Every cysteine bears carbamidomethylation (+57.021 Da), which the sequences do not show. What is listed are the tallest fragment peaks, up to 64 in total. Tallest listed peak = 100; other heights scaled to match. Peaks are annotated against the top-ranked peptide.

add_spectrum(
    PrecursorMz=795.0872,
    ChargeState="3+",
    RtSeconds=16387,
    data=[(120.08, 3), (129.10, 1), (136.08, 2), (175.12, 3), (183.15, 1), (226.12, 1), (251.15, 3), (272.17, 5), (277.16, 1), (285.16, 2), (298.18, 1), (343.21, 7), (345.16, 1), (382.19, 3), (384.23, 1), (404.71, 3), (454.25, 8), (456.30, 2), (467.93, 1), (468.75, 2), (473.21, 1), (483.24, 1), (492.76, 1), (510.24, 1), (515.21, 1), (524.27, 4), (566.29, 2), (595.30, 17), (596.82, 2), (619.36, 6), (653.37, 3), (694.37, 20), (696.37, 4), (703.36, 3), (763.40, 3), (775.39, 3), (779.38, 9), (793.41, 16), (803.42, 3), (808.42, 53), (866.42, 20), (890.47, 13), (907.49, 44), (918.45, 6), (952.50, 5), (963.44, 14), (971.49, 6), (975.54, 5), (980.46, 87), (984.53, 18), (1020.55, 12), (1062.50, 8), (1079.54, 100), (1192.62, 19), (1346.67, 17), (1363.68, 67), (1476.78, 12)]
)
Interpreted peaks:
mz,ion
1079.54,y(9)
980.46,y(8)
1363.68,y(12)
808.42,b(8)
907.49,b(9)
866.42,y(7)
694.37,b(7)
1192.62,y(10)
595.30,b(6)
963.44,y(8)-NH3
1476.78,y(13)
779.38,y(6)
1062.50,y(9)-NH3
454.25,b(9)(2+)
343.21,y(3)
619.36,y(5)
272.17,y(2)
524.27,b(5)
382.19,b(3)
404.71,b(8)(2+)
175.12,y(1)
251.15,b(2)
285.16,internal AVN
136.08,imm(Y)
456.30,y(4)
596.82,y(10)(2+)
384.23,internal AVNV
277.16,internal YL
Leading candidate: LHMAAAVNVIGNLVNSCYLAPR - 0.99
Calculated mass: 2382.2300 Da; Mass error: +4.1 ppm; Matched intensity: 79%; Backbone bonds with an ion: 18 of 21; Protein: Putative transmembrane protein (BN1205_038860, B9PXW3); Protein positions: 118-139; Protein's organism: Toxoplasma gondii; Neutral mass: 2382.240 Da; Residues whose order the peaks leave open: L1-H2, G11-N12

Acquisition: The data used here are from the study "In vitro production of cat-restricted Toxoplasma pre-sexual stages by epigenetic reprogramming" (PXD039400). The study covers Homo sapiens and Toxoplasma gondii RH. The peptides come from proteins digested with trypsin. Data acquired on Q Exactive HF.